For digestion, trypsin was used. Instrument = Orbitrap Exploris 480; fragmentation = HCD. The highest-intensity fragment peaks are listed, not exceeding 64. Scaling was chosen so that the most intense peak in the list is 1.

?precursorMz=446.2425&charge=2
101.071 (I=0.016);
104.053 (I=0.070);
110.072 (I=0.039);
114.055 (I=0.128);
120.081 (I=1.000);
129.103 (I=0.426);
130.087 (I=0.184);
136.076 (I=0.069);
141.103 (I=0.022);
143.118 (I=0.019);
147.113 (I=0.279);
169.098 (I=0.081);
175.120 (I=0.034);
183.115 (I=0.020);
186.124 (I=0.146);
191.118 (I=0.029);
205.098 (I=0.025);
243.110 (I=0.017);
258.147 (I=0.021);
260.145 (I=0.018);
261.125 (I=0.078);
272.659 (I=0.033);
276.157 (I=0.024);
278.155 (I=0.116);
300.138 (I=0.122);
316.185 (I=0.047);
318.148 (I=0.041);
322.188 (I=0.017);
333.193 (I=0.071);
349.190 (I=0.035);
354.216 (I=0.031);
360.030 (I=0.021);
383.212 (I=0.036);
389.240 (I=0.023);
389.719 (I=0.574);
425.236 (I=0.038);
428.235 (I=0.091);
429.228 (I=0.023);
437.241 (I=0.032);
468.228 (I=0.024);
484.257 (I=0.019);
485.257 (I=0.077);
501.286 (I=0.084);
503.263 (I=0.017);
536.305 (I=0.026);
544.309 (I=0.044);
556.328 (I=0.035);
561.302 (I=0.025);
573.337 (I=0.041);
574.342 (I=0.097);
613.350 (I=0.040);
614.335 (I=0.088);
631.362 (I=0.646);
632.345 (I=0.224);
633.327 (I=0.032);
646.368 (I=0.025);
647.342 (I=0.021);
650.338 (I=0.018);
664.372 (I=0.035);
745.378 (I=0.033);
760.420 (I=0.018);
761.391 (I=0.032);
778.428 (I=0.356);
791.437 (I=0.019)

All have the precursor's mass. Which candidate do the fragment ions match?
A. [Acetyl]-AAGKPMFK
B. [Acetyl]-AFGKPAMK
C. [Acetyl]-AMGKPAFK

Answer B: [Acetyl]-AFGKPAMK.

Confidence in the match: 99%
Labelled peaks:
104.053,Imm-M
114.055,b1
120.081,Imm-F
129.103,y1-H2O
130.087,y1-NH3
141.103,internal-PA-CO
147.113,y1
169.098,internal-PA
186.124,internal-GK
205.098,internal-FG
260.145,y2-H2O
261.125,b2
278.155,y2
300.138,b3-H2O
316.185,y6²⁺
318.148,b3
333.193,internal-FGK
349.190,y3
354.216,internal-GKPA
389.719,y7²⁺
428.235,b4-H2O
437.241,prec-H2O²⁺
574.342,y5
614.335,b6
631.362,y6
745.378,b7
778.428,y7